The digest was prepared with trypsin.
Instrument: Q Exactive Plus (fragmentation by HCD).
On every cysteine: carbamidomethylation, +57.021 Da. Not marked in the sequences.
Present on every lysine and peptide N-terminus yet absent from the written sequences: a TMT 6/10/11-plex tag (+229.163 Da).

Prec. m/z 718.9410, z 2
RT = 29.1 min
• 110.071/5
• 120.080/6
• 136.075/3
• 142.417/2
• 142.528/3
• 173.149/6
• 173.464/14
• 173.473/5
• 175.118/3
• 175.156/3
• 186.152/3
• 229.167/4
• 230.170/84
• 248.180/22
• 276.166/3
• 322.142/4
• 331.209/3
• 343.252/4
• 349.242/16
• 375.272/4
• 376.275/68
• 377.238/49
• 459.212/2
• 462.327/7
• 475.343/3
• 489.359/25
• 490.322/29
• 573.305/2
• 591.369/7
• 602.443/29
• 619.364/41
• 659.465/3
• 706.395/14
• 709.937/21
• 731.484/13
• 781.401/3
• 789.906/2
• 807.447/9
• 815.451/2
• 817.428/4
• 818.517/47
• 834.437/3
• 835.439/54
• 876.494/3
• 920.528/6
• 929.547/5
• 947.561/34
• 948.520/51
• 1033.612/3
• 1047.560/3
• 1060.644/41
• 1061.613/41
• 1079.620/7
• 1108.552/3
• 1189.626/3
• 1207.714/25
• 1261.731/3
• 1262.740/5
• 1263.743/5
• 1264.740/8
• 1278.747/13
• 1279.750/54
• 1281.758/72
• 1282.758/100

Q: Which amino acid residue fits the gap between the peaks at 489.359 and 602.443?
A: Delta = 113.084; match: leucine or isoleucine (L/I) (residue mass 113.084).

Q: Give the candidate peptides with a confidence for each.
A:
- FLESELIK | confident

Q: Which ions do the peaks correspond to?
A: F immonium (120.080), intact tag (230.170), a1 (349.242), y1 (376.275), b1 (377.238), a2 (462.327), y2 (489.359), b2 (490.322), a3 (591.369), y3 (602.443), b3 (619.364), b4 (706.395), prec-H2O++ (709.937), y4 (731.484), a5 (807.447), b5-H2O (817.428), y5 (818.517), b5 (835.439), a6 (920.528), y6-H2O (929.547), y6 (947.561), b6 (948.520), a7 (1033.612), y7 (1060.644), b7 (1061.613)

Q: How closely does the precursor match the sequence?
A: The calculated m/z equals 718.9419; accordingly, the error equals -1.2 ppm.

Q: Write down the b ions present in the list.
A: b1, b2, b3, b4, b5, b6 and b7.

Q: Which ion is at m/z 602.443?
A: The peak at m/z 602.443 is y3: the last 3 residues (LIK), charge 1+.

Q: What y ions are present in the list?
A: y1, y2, y3, y4, y5, y6 and y7.